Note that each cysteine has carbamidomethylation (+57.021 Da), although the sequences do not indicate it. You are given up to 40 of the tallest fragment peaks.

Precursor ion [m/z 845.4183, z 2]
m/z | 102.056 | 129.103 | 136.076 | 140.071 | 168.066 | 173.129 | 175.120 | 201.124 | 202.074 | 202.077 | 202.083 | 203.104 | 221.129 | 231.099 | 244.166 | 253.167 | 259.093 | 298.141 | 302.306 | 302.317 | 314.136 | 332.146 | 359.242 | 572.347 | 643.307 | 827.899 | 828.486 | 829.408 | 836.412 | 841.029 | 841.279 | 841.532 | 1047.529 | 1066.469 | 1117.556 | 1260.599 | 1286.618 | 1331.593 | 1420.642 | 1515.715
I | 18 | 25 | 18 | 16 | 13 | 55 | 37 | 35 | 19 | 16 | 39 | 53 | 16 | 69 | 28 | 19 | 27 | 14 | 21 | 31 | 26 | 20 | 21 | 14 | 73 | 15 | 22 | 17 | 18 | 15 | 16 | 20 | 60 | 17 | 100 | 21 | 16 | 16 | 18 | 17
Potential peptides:
#1 LREEDVQTACEALR (90%)
Modifications: only the fixed ones
Calculated monoisotopic mass: 1688.8152 Da
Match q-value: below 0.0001
From protein: NACHT, LRR and PYD domains-containing protein 5 (NLRP5, Q647I9)
Location: 748-761
Organism: Bos taurus
Peak assignments: imm. E at 102.056 | y1 at 175.120 | b2-NH3 at 253.167 | y3 at 359.242 | b5 at 643.307 | precursor-H2O^2 at 836.412 | y9 at 1047.529 | b11 at 1331.593 | y12 at 1420.642 | b13 at 1515.715

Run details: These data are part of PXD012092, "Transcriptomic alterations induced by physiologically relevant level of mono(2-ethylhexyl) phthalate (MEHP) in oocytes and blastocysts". The sample analysed here came from Bos taurus. Enzyme used for proteolysis: trypsin. MS instrument: Q Exactive.